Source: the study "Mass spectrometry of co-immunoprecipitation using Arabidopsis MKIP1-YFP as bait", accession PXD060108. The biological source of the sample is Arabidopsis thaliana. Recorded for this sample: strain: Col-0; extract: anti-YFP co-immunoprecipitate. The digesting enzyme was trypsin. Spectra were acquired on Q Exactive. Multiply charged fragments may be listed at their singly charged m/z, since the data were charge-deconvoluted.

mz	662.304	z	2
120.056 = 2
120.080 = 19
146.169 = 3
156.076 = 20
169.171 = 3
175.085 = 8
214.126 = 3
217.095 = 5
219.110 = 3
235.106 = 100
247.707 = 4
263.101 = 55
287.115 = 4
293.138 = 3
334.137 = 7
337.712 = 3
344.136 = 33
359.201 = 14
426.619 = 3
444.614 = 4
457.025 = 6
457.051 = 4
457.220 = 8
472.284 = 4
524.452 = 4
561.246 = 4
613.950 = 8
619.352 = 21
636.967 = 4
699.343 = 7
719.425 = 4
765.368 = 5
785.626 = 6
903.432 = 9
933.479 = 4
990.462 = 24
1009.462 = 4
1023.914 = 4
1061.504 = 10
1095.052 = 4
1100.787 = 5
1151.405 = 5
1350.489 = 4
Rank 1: DFASGFELLGMH (almost certain)
Modified residues: none
Molecular formula: C60H86N14O18S
Monoisotopic mass: 1322.5965 Da
Intensity explained: 65%
Bond coverage: 8 of 11
Measured neutral mass: 1322.593 Da
Order not shown by the fragments: D1-F2, G5-F6, E7-L8
Labelled peaks:
- y1, 156.076
- y2, 287.115
- y3, 344.136
- y4, 457.220
- y6, 699.343
- y8, 903.432
- y9, 990.462
- y10, 1061.504
- b2, 263.101
- b3, 334.137
- a2, 235.106
- FA internal, 219.110
- Imm-F, 120.080